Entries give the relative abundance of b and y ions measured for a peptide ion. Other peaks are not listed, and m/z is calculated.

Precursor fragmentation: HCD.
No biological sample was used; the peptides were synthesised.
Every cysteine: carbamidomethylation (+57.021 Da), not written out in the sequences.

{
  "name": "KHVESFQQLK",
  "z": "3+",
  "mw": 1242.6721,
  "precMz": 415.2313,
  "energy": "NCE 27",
  "x": [147.113, 247.640, 260.197, 266.161, 291.156, 332.195, 364.690, 365.230, 388.255, 428.719, 492.749, 494.272, 516.314, 549.291, 558.296, 581.304, 663.382, 728.373, 750.414, 856.431, 879.457, 984.490],
  "intensity": [47, 23, 32, 25, 19, 11, 11, 23, 35, 15, 8, 17, 100, 6, 7, 34, 42, 19, 58, 7, 10, 6],
  "ion": ["y1", "b4^2", "y2", "b2", "b5^2", "y5^2", "b6^2", "b3", "y3", "b7^2", "b8^2", "b4", "y4", "b9^2", "y9^2", "b5", "y5", "b6", "y6", "b7", "y7", "b8"]
}

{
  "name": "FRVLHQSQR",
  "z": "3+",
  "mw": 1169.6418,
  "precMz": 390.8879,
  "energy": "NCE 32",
  "x": [175.119, 303.178, 304.177, 327.198, 328.167, 384.709, 390.210, 391.227, 403.245, 434.243, 434.743, 498.772, 512.294, 516.329, 518.268, 653.388, 655.327, 768.411, 867.480],
  "intensity": [42, 10, 33, 17, 16, 2, 92, 36, 34, 2, 6, 2, 1, 96, 100, 41, 10, 2, 2],
  "ion": ["y1", "y2", "b2", "b5^2", "y5^2", "y6^2", "y3", "b6^2", "b3", "y7^2", "b7^2", "b8^2", "y8^2", "b4", "y4", "b5", "y5", "y6", "y7"]
}

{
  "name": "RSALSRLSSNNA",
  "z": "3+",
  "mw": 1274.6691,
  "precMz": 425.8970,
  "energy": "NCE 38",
  "x": [204.098, 244.140, 315.178, 336.201, 392.743, 428.262, 436.259, 479.775, 515.294, 536.797, 593.818, 871.511],
  "intensity": [5, 15, 100, 97, 16, 29, 52, 41, 13, 70, 18, 2],
  "ion": ["y2", "b2", "b3", "b6^2", "b7^2", "b4", "b8^2", "b9^2", "b5", "b10^2", "b11^2", "b8"]
}